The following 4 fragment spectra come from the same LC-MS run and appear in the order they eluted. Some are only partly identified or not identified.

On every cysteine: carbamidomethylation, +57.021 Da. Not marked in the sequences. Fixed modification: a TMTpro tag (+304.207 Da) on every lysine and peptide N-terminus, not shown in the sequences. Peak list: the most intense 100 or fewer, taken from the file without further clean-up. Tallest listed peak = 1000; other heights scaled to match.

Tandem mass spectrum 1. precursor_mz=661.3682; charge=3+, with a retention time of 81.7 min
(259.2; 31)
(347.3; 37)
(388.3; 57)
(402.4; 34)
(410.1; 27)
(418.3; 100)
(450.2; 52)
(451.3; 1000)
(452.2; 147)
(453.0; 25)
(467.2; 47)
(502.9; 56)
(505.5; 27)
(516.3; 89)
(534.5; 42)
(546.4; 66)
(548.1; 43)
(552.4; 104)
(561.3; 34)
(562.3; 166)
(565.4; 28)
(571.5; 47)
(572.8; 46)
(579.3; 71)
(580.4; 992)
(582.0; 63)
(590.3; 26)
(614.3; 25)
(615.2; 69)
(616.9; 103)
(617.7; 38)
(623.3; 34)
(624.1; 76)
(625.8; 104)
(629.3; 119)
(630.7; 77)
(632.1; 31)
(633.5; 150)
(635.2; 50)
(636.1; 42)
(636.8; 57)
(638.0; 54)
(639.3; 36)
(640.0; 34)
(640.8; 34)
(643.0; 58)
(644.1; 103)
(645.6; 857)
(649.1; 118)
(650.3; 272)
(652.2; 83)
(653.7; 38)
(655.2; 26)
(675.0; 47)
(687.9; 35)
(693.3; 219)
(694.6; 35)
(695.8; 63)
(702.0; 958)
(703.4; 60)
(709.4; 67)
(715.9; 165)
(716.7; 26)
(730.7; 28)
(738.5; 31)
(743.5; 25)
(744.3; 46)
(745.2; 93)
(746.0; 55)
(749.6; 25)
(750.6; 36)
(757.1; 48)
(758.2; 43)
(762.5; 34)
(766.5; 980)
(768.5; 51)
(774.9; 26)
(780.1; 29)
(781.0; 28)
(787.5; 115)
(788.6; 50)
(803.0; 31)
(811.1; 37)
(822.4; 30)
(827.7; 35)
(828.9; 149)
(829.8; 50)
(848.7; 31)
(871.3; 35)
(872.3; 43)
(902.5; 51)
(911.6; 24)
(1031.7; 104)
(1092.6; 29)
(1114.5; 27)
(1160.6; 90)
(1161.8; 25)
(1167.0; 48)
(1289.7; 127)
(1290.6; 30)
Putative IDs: {"IQLQDEEELEK": "near certain, 99%"}
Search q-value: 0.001 | Protein's organism: Mus musculus
Matched peaks:
451.3	y1
580.4	y2
822.4	y4
418.3	b1
546.4	b2
787.5	b4
902.5	b5
516.3	b6(2+)
1160.6	b7
1289.7	b8
645.6	b8(2+)
702.0	b9(2+)
766.5	b10(2+)
562.3	y2-H2O
693.3	y3 or b9-H2O(2+)
452.2	y1+i
788.6	b4+i
1290.6	b8+i

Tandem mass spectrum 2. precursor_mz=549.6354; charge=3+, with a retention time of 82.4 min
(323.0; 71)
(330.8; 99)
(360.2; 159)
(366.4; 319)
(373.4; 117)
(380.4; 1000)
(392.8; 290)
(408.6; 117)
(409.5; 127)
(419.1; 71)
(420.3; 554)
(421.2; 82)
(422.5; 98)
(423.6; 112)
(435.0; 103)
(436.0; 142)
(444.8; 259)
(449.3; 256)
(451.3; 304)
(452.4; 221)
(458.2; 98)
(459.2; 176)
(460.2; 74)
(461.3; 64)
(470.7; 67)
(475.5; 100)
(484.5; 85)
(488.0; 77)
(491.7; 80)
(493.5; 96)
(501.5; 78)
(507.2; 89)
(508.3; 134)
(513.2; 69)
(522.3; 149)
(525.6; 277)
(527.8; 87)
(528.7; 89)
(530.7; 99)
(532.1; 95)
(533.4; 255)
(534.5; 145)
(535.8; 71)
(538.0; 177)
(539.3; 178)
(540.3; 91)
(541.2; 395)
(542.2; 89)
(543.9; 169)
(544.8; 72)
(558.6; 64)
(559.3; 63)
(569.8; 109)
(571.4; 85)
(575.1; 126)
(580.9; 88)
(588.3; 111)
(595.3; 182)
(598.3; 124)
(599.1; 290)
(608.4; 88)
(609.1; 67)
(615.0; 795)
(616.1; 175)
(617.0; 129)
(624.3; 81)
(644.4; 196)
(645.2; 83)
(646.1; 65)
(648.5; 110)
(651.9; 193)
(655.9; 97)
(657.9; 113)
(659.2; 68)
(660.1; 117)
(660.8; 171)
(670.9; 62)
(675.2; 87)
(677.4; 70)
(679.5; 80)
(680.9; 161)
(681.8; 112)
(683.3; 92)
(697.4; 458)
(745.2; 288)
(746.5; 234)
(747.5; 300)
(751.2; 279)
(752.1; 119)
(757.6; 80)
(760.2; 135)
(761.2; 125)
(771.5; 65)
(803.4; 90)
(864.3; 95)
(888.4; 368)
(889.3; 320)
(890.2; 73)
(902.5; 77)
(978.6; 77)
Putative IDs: {"LQNVGADWVNAR": "near certain, 98%"}
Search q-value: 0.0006 | Protein's organism: Mus musculus
Matched peaks:
360.2	y3
459.2	y4
645.2	y5
888.4	y8
644.4	b9(2+)
380.4	b4(2+) or y6(2+)
444.8	y8(2+) or b6(2+)
543.9	p-H2O(3+)
460.2	y4+i

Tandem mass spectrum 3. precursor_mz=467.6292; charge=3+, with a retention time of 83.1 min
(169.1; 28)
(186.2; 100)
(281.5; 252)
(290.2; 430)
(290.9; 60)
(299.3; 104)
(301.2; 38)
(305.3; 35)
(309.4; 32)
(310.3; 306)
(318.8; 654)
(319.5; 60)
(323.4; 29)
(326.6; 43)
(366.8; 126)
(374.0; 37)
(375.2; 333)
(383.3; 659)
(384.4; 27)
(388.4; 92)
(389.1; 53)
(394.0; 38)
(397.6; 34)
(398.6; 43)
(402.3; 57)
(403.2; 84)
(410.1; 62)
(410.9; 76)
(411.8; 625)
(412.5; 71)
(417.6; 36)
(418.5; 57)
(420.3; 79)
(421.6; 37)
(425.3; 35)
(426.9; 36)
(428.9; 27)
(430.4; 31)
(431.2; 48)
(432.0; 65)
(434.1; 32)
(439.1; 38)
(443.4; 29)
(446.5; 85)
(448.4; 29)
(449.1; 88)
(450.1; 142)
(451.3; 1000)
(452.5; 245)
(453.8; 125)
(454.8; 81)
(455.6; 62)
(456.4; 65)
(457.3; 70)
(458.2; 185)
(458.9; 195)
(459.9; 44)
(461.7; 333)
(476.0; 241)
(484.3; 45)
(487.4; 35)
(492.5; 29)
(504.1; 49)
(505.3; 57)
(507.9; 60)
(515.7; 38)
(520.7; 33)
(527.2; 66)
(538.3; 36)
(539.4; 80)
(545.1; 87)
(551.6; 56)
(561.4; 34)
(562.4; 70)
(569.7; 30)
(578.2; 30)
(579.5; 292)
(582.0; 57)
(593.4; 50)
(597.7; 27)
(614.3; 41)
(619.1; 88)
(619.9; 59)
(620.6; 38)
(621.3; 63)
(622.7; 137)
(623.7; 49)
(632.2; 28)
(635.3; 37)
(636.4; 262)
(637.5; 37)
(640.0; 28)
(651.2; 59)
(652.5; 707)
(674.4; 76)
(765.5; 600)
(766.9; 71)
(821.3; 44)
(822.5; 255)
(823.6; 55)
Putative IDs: {"SLFLGQK": "likely, 80%", "other": "long shot, 20%"}
Matched peaks:
451.3	y1
579.5	y2
290.2	y2(2+)
636.4	y3
318.8	y3(2+)
375.2	y4(2+)
449.1	y5(2+)
652.5	b3
765.5	b4
383.3	b4(2+)
822.5	b5
411.8	b5(2+)
476.0	b6(2+)
461.7	p-H2O(3+)
637.5	y3+i
823.6	b5+i

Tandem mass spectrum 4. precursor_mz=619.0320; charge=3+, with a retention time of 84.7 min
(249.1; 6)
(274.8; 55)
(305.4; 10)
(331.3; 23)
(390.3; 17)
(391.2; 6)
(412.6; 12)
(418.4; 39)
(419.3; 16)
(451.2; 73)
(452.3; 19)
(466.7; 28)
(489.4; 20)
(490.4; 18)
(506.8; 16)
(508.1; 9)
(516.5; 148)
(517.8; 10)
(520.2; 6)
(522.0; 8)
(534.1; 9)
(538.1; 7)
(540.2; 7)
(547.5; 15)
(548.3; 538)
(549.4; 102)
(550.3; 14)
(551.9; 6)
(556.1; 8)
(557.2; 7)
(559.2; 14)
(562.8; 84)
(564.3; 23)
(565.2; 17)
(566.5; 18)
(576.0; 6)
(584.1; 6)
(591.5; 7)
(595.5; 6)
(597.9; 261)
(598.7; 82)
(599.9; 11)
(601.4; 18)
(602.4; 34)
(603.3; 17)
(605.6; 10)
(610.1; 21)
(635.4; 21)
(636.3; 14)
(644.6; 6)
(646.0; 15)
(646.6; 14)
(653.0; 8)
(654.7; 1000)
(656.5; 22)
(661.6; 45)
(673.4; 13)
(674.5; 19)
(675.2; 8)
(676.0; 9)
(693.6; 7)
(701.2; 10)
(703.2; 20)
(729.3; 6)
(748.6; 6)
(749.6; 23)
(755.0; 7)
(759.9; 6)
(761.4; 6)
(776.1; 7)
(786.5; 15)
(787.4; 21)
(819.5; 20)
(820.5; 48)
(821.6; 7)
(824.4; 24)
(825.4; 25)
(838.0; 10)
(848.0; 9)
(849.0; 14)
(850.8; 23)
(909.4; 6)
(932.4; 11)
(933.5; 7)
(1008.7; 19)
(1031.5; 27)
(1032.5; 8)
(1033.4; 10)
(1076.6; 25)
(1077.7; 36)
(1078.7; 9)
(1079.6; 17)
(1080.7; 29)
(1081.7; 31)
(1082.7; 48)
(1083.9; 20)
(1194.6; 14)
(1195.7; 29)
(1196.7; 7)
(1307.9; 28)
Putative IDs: {"DVELNGVYIPK": "near certain, 99%"}
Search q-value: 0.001
Matched peaks:
451.2	y1
548.3	y2
274.8	y2(2+)
661.6	y3
331.3	y3(2+)
824.4	y4
466.7	b6(2+)
1031.5	b7
516.5	b7(2+)
597.9	b8(2+)
1307.9	b9
654.7	b9(2+)
1077.7	y7-NH3
452.3	y1+i
549.4	y2+i
1032.5	b7+i
1078.7	y7-NH3+i

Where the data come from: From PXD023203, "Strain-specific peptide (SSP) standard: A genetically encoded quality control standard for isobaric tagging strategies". Source organism: Mus musculus. A TMTpro 16-plex reference sample built from liver proteomes of eight genetically divergent mouse strains serves as a standard to measure reporter-ion interference, using peptides carrying strain-specific missense variants. The same mixed standard was injected in triplicate with three acquisition methods (high-resolution MS2, SPS-MS3, real-time-search MS3), each with and without FAIMS ion mobility. Sample conditions: material: liver; mixed channels: liver from 8 mouse strains (129S1/SvImJ, A/J, C57BL/6J, CAST/EiJ, NOD/ShiLtJ, NZO/HlLtJ, PWK/PhJ, WSB/EiJ). Digestion was done with trypsin. Instrument used: Orbitrap Eclipse. Fragmentation used: CID. Expect fragment mass errors of up to 0.5 m/z.